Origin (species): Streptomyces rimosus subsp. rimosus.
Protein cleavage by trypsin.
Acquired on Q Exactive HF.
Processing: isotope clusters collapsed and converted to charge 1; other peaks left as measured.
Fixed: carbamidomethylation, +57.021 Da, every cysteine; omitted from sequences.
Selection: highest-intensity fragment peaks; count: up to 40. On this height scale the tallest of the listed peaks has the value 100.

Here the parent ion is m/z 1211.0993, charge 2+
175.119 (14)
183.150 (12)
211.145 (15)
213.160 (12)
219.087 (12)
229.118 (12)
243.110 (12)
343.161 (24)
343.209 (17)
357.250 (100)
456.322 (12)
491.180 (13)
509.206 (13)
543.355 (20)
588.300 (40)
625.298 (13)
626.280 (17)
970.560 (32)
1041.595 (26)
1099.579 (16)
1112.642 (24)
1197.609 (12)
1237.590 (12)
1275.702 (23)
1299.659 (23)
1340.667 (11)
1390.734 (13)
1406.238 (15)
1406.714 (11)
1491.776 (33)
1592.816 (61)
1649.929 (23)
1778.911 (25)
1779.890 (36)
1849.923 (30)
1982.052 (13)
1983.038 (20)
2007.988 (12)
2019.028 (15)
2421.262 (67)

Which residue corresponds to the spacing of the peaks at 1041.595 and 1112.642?
gap=71.047; residue=alanine (A); residue mass=71.037

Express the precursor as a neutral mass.
Result 2420.184 Da; calc: (m/z − 1.00728) × 2.

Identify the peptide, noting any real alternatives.
  VENAGTAWTTDYAAGQEISVPLK, 0.99

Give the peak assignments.
183.150 is internal PL-CO, 211.145 is internal PL, 229.118 is b2, 243.110 is internal NAG, 343.161 is b3, 357.250 is y3, 456.322 is y4, 543.355 is y5, 625.298 is b7-H2O, 626.280 is b7-NH3, 970.560 is y9, 1041.595 is y10, 1112.642 is y11, 1275.702 is y12, 1390.734 is y13, 1491.776 is y14, 1592.816 is y15, 1778.911 is y16, 1849.923 is y17, 2007.988 is y19

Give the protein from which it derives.
Phosphoribosylformylglycinamidine synthase subunit PurQ (purQ, A0ABY3Z311), residues 120 to 142.

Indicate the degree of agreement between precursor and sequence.
The calculated value is m/z 1211.1003, and the resulting error is -0.8 ppm.

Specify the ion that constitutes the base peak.
At m/z 357.250: y3, corresponding to the last 3 residues (PLK), charge 1+.

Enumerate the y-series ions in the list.
y3, y4, y5, y9, y10, y11, y12, y13, y14, y15, y16, y17 and y19.